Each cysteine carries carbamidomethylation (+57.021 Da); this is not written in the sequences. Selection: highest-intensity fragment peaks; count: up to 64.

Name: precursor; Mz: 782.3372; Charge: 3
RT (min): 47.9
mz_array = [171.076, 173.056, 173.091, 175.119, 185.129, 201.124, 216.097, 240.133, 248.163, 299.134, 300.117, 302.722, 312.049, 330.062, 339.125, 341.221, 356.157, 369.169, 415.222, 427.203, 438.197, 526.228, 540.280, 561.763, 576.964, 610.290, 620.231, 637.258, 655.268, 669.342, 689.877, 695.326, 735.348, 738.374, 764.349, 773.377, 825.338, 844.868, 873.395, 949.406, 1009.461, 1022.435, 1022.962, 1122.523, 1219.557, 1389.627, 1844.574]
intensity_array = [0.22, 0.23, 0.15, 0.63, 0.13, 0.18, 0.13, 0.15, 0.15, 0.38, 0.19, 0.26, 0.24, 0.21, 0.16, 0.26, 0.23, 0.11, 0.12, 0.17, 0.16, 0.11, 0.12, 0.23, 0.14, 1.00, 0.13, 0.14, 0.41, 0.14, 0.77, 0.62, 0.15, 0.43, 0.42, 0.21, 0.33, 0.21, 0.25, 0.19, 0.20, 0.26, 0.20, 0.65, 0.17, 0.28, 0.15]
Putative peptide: DGEP(+15.99)GQGP(+15.99)GEP(+15.99)GPP(+15.99)GPDAELHDR, favoured, 70%; or anything else, outside chance, 30%
Precursor neutral mass: 2343.990 Da
Identified fragments: y11^2 at 610.290; y10 at 1122.523; y1 at 175.119; y13^2 at 695.326; int P(+15.99)GQ at 299.134; y13 at 1389.627; y20^2 at 1022.435; y17^2 at 873.395; int P(+15.99)GQG at 356.157; b2 at 173.056; y10^2 at 561.763; int P(+15.99)G at 171.076; y16^2 at 844.868; y9 at 1009.461; int GEP(+15.99) at 300.117; y11 at 1219.557; y3 at 427.203; int P(+15.99)GPP(+15.99)G at 438.197; y5 at 669.342; y4 at 540.280; int P(+15.99)GQGP(+15.99)G at 526.228

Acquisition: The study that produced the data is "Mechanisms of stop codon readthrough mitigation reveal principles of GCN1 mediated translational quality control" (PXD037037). Species listed for the study: Caenorhabditis elegans and Homo sapiens. For digestion, trypsin was used. The fragmentation method was HCD, and the measurements were made on Q Exactive HF.